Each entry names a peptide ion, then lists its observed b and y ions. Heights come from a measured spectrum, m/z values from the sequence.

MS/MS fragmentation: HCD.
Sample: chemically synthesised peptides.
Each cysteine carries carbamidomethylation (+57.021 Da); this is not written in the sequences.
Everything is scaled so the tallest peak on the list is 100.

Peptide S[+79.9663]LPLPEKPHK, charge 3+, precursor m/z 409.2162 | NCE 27
#1 peak_mz 147.113 intensity 8 id y1
#2 peak_mz 281.090 intensity 1 id b2
#3 peak_mz 368.211 intensity 55 id y6^2
#4 peak_mz 381.224 intensity 15 id y3
#5 peak_mz 424.753 intensity 11 id y7^2
#6 peak_mz 473.279 intensity 70 id y8^2
#7 peak_mz 509.319 intensity 4 id y4
#8 peak_mz 529.821 intensity 3 id y9^2
#9 peak_mz 638.362 intensity 3 id y5
#10 peak_mz 735.415 intensity 100 id y6
#11 peak_mz 848.499 intensity 4 id y7

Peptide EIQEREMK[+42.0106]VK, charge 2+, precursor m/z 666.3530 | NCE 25
#1 peak_mz 147.113 intensity 71 id y1
#2 peak_mz 246.181 intensity 44 id y2
#3 peak_mz 416.287 intensity 11 id y3
#4 peak_mz 543.766 intensity 71 id b8^2
#5 peak_mz 545.290 intensity 28 id y8^2
#6 peak_mz 547.327 intensity 12 id y4
#7 peak_mz 593.300 intensity 13 id b9^2
#8 peak_mz 601.832 intensity 51 id y9^2
#9 peak_mz 785.379 intensity 8 id b6
#10 peak_mz 832.471 intensity 8 id y6
#11 peak_mz 916.419 intensity 27 id b7
#12 peak_mz 1086.525 intensity 72 id b8
#13 peak_mz 1089.572 intensity 22 id y8
#14 peak_mz 1185.593 intensity 100 id b9

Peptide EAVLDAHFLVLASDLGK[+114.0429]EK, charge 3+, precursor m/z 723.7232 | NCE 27
#1 peak_mz 147.113 intensity 5 id y1
#2 peak_mz 201.087 intensity 25 id b2
#3 peak_mz 276.155 intensity 5 id y2
#4 peak_mz 300.155 intensity 15 id b3
#5 peak_mz 344.703 intensity 6 id y5^2
#6 peak_mz 413.239 intensity 2 id b4
#7 peak_mz 442.219 intensity 6 id b8^2
#8 peak_mz 445.733 intensity 13 id y7^2
#9 peak_mz 481.251 intensity 15 id y8^2
#10 peak_mz 498.761 intensity 12 id b9^2
#11 peak_mz 518.293 intensity 10 id y3
#12 peak_mz 528.266 intensity 3 id b5
#13 peak_mz 537.793 intensity 16 id y9^2
#14 peak_mz 548.295 intensity 24 id b10^2
#15 peak_mz 575.315 intensity 75 id y4
#16 peak_mz 604.837 intensity 13 id b11^2
#17 peak_mz 640.356 intensity 12 id b12^2
#18 peak_mz 688.399 intensity 40 id y5
#19 peak_mz 736.362 intensity 4 id b7
#20 peak_mz 741.385 intensity 3 id b14^2
#21 peak_mz 785.933 intensity 5 id y13^2
#22 peak_mz 803.426 intensity 41 id y6
#23 peak_mz 821.452 intensity 8 id y14^2
#24 peak_mz 878.965 intensity 17 id y15^2
#25 peak_mz 883.431 intensity 12 id b8
#26 peak_mz 890.458 intensity 100 id y7
#27 peak_mz 935.507 intensity 46 id y16^2
#28 peak_mz 961.495 intensity 89 id y8
#29 peak_mz 985.041 intensity 28 id y17^2
#30 peak_mz 996.515 intensity 34 id b9
#31 peak_mz 1020.560 intensity 4 id y18^2
#32 peak_mz 1074.579 intensity 42 id y9
#33 peak_mz 1095.583 intensity 63 id b10
#34 peak_mz 1173.647 intensity 12 id y10
#35 peak_mz 1208.667 intensity 16 id b11
#36 peak_mz 1279.704 intensity 4 id b12
#37 peak_mz 1286.731 intensity 5 id y11
#38 peak_mz 1433.800 intensity 3 id y12
#39 peak_mz 1481.763 intensity 4 id b14

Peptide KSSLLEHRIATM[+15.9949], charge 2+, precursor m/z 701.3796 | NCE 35
#1 peak_mz 166.053 intensity 100 id y1
#2 peak_mz 216.134 intensity 52 id b2
#3 peak_mz 267.101 intensity 70 id y2
#4 peak_mz 303.166 intensity 24 id b3
#5 peak_mz 338.138 intensity 12 id y3
#6 peak_mz 372.695 intensity 9 id y6^2
#7 peak_mz 416.250 intensity 33 id b4
#8 peak_mz 451.222 intensity 6 id y4
#9 peak_mz 476.272 intensity 39 id b8^2
#10 peak_mz 493.758 intensity 15 id y8^2
#11 peak_mz 529.334 intensity 21 id b5
#12 peak_mz 532.814 intensity 21 id b9^2
#13 peak_mz 550.300 intensity 9 id y9^2
#14 peak_mz 568.333 intensity 52 id b10^2
#15 peak_mz 593.816 intensity 30 id y10^2
#16 peak_mz 607.323 intensity 42 id y5
#17 peak_mz 618.857 intensity 30 id b11^2
#18 peak_mz 637.332 intensity 36 id y11^2
#19 peak_mz 658.377 intensity 21 id b6
#20 peak_mz 744.382 intensity 100 id y6
#21 peak_mz 795.436 intensity 12 id b7
#22 peak_mz 873.425 intensity 82 id y7
#23 peak_mz 951.537 intensity 12 id b8
#24 peak_mz 986.509 intensity 58 id y8
#25 peak_mz 1064.621 intensity 6 id b9
#26 peak_mz 1099.593 intensity 12 id y9
#27 peak_mz 1135.658 intensity 6 id b10
#28 peak_mz 1186.625 intensity 21 id y10
#29 peak_mz 1273.657 intensity 18 id y11

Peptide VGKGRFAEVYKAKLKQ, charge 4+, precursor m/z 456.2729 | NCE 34
#1 peak_mz 147.076 intensity 32 id y1
#2 peak_mz 157.097 intensity 14 id b2
#3 peak_mz 249.661 intensity 2 id b5^2
#4 peak_mz 258.679 intensity 2 id y4^2
#5 peak_mz 275.171 intensity 29 id y2
#6 peak_mz 294.197 intensity 7 id y5^2
#7 peak_mz 358.245 intensity 15 id y6^2
#8 peak_mz 358.714 intensity 2 id b7^2
#9 peak_mz 388.255 intensity 18 id y3
#10 peak_mz 423.235 intensity 47 id b8^2
#11 peak_mz 436.247 intensity 1 id b12^3
#12 peak_mz 439.777 intensity 12 id y7^2
#13 peak_mz 442.259 intensity 1 id y11^3
#14 peak_mz 472.769 intensity 14 id b9^2
#15 peak_mz 478.945 intensity 1 id b13^3
#16 peak_mz 489.311 intensity 9 id y8^2
#17 peak_mz 513.300 intensity 20 id y13^3
#18 peak_mz 516.350 intensity 21 id y4
#19 peak_mz 516.640 intensity 1 id b14^3
#20 peak_mz 553.832 intensity 2 id y9^2
#21 peak_mz 555.998 intensity 13 id y14^3
#22 peak_mz 559.338 intensity 4 id b15^3
#23 peak_mz 575.005 intensity 100 id y15^3
#24 peak_mz 587.388 intensity 49 id y5
#25 peak_mz 589.351 intensity 4 id y10^2
#26 peak_mz 618.348 intensity 5 id b11^2
#27 peak_mz 653.867 intensity 3 id b12^2
#28 peak_mz 715.482 intensity 24 id y6
#29 peak_mz 716.420 intensity 10 id b7
#30 peak_mz 769.446 intensity 5 id y13^2
#31 peak_mz 774.456 intensity 2 id b14^2
#32 peak_mz 845.463 intensity 53 id b8
#33 peak_mz 878.546 intensity 12 id y7
#34 peak_mz 944.531 intensity 11 id b9
#35 peak_mz 1107.595 intensity 4 id b10

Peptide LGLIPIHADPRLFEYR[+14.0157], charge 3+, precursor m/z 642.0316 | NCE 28
#1 peak_mz 171.113 intensity 1 id b2
#2 peak_mz 284.197 intensity 14 id b3
#3 peak_mz 352.198 intensity 1 id y2
#4 peak_mz 397.281 intensity 1 id b4
#5 peak_mz 497.777 intensity 100 id y7^2
#6 peak_mz 659.339 intensity 2 id y10^2
#7 peak_mz 715.881 intensity 1 id y11^2
#8 peak_mz 744.477 intensity 1 id b7
#9 peak_mz 764.407 intensity 42 id y12^2
#10 peak_mz 820.949 intensity 2 id y13^2
#11 peak_mz 906.002 intensity 1 id y15^2
#12 peak_mz 930.541 intensity 21 id b9
#13 peak_mz 994.547 intensity 5 id y7

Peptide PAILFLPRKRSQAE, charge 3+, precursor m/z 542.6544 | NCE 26
#1 peak_mz 148.060 intensity 4 id y1
#2 peak_mz 169.097 intensity 43 id b2
#3 peak_mz 219.098 intensity 1 id y2
#4 peak_mz 282.181 intensity 17 id b3
#5 peak_mz 395.265 intensity 5 id b4
#6 peak_mz 486.273 intensity 3 id y8^2
#7 peak_mz 542.334 intensity 8 id b5
#8 peak_mz 542.815 intensity 28 id y9^2
#9 peak_mz 616.349 intensity 36 id y10^2
#10 peak_mz 672.891 intensity 62 id y11^2
#11 peak_mz 729.433 intensity 100 id y12^2
#12 peak_mz 764.952 intensity 68 id y13^2

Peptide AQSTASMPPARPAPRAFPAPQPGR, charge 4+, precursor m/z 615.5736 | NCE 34
#1 peak_mz 175.119 intensity 6 id y1
#2 peak_mz 200.103 intensity 17 id b2
#3 peak_mz 287.135 intensity 4 id b3
#4 peak_mz 329.193 intensity 2 id y3
#5 peak_mz 554.305 intensity 2 id y5
#6 peak_mz 595.001 intensity 15 id y17^3
#7 peak_mz 598.298 intensity 2 id b12^2
#8 peak_mz 638.681 intensity 6 id y18^3
#9 peak_mz 667.692 intensity 23 id y19^3
#10 peak_mz 668.348 intensity 16 id b20^3
#11 peak_mz 681.375 intensity 4 id y13^2
#12 peak_mz 691.371 intensity 22 id y20^3
#13 peak_mz 722.394 intensity 5 id y7
#14 peak_mz 725.053 intensity 28 id y21^3
#15 peak_mz 754.064 intensity 100 id y22^3
#16 peak_mz 891.997 intensity 3 id y17^2
#17 peak_mz 940.500 intensity 2 id y9
#18 peak_mz 953.491 intensity 2 id b19^2

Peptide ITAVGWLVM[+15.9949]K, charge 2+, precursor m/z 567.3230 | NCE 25
#1 peak_mz 147.113 intensity 21 id y1
#2 peak_mz 215.139 intensity 52 id b2
#3 peak_mz 286.176 intensity 17 id b3
#4 peak_mz 294.148 intensity 12 id y2
#5 peak_mz 385.245 intensity 13 id b4
#6 peak_mz 393.217 intensity 14 id y3
#7 peak_mz 460.257 intensity 4 id y8^2
#8 peak_mz 506.301 intensity 18 id y4
#9 peak_mz 510.781 intensity 4 id y9^2
#10 peak_mz 628.345 intensity 4 id b6
#11 peak_mz 692.380 intensity 18 id y5
#12 peak_mz 741.429 intensity 5 id b7
#13 peak_mz 749.401 intensity 100 id y6
#14 peak_mz 848.470 intensity 42 id y7
#15 peak_mz 919.507 intensity 98 id y8
#16 peak_mz 987.533 intensity 4 id b9
#17 peak_mz 1020.555 intensity 40 id y9

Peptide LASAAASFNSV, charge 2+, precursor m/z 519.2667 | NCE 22
#1 peak_mz 118.086 intensity 57 id y1
#2 peak_mz 185.128 intensity 82 id b2
#3 peak_mz 205.118 intensity 100 id y2
#4 peak_mz 272.160 intensity 19 id b3
#5 peak_mz 319.161 intensity 34 id y3
#6 peak_mz 343.198 intensity 20 id b4
#7 peak_mz 414.235 intensity 47 id b5
#8 peak_mz 466.230 intensity 22 id y4
#9 peak_mz 485.272 intensity 74 id b6
#10 peak_mz 553.262 intensity 58 id y5
#11 peak_mz 572.304 intensity 18 id b7
#12 peak_mz 624.299 intensity 27 id y6
#13 peak_mz 695.336 intensity 16 id y7
#14 peak_mz 719.372 intensity 11 id b8
#15 peak_mz 766.373 intensity 6 id y8
#16 peak_mz 833.415 intensity 37 id b9
#17 peak_mz 853.405 intensity 19 id y9
#18 peak_mz 920.447 intensity 38 id b10

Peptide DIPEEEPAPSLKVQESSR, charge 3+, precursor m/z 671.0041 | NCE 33
#1 peak_mz 175.119 intensity 14 id y1
#2 peak_mz 229.118 intensity 9 id b2
#3 peak_mz 262.151 intensity 2 id y2
#4 peak_mz 349.183 intensity 10 id y3
#5 peak_mz 353.180 intensity 2 id y6^2
#6 peak_mz 417.227 intensity 7 id y7^2
#7 peak_mz 473.769 intensity 4 id y8^2
#8 peak_mz 478.226 intensity 10 id y4
#9 peak_mz 517.285 intensity 4 id y9^2
#10 peak_mz 565.812 intensity 78 id y10^2
#11 peak_mz 601.330 intensity 15 id y11^2
#12 peak_mz 606.284 intensity 26 id y5
#13 peak_mz 649.857 intensity 100 id y12^2
#14 peak_mz 705.353 intensity 56 id y6
#15 peak_mz 714.378 intensity 12 id y13^2
#16 peak_mz 778.899 intensity 38 id y14^2
#17 peak_mz 833.448 intensity 20 id y7
#18 peak_mz 843.421 intensity 26 id y15^2
#19 peak_mz 891.947 intensity 31 id y16^2
#20 peak_mz 946.532 intensity 6 id y8
#21 peak_mz 1033.564 intensity 6 id y9
#22 peak_mz 1130.616 intensity 25 id y10
#23 peak_mz 1201.654 intensity 3 id y11
#24 peak_mz 1298.706 intensity 14 id y12

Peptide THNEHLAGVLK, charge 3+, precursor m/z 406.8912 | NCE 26
#1 peak_mz 147.113 intensity 53 id y1
#2 peak_mz 239.114 intensity 40 id b2
#3 peak_mz 260.197 intensity 28 id y2
#4 peak_mz 300.708 intensity 9 id y6^2
#5 peak_mz 310.133 intensity 67 id b5^2
#6 peak_mz 353.157 intensity 6 id b3
#7 peak_mz 359.265 intensity 3 id y3
#8 peak_mz 366.675 intensity 34 id b6^2
#9 peak_mz 369.237 intensity 18 id y7^2
#10 peak_mz 402.193 intensity 28 id b7^2
#11 peak_mz 416.287 intensity 31 id y4
#12 peak_mz 430.704 intensity 100 id b8^2
#13 peak_mz 433.758 intensity 4 id y8^2
#14 peak_mz 480.238 intensity 49 id b9^2
#15 peak_mz 482.199 intensity 22 id b4
#16 peak_mz 487.324 intensity 87 id y5
#17 peak_mz 490.780 intensity 56 id y9^2
#18 peak_mz 536.780 intensity 7 id b10^2
#19 peak_mz 559.309 intensity 25 id y10^2
#20 peak_mz 600.408 intensity 40 id y6
#21 peak_mz 619.258 intensity 57 id b5
#22 peak_mz 732.342 intensity 4 id b6
#23 peak_mz 737.467 intensity 5 id y7
#24 peak_mz 803.379 intensity 3 id b7
#25 peak_mz 860.401 intensity 16 id b8
#26 peak_mz 866.509 intensity 1 id y8
#27 peak_mz 959.469 intensity 17 id b9
#28 peak_mz 980.552 intensity 2 id y9

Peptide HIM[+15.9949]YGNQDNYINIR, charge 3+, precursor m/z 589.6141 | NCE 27
#1 peak_mz 175.119 intensity 17 id y1
#2 peak_mz 251.150 intensity 14 id b2
#3 peak_mz 281.128 intensity 3 id b4^2
#4 peak_mz 288.203 intensity 10 id y2
#5 peak_mz 309.639 intensity 17 id b5^2
#6 peak_mz 339.700 intensity 4 id y5^2
#7 peak_mz 366.660 intensity 23 id b6^2
#8 peak_mz 398.186 intensity 30 id b3
#9 peak_mz 402.246 intensity 84 id y3
#10 peak_mz 430.690 intensity 14 id b7^2
#11 peak_mz 488.203 intensity 4 id b8^2
#12 peak_mz 515.330 intensity 100 id y4
#13 peak_mz 561.249 intensity 32 id b4
#14 peak_mz 618.270 intensity 25 id b5
#15 peak_mz 626.756 intensity 21 id b10^2
#16 peak_mz 678.393 intensity 57 id y5
#17 peak_mz 732.313 intensity 35 id b6
#18 peak_mz 792.436 intensity 57 id y6
#19 peak_mz 860.372 intensity 5 id b7
#20 peak_mz 907.463 intensity 40 id y7
#21 peak_mz 975.399 intensity 13 id b8
#22 peak_mz 1089.442 intensity 21 id b9
#23 peak_mz 1252.505 intensity 3 id b10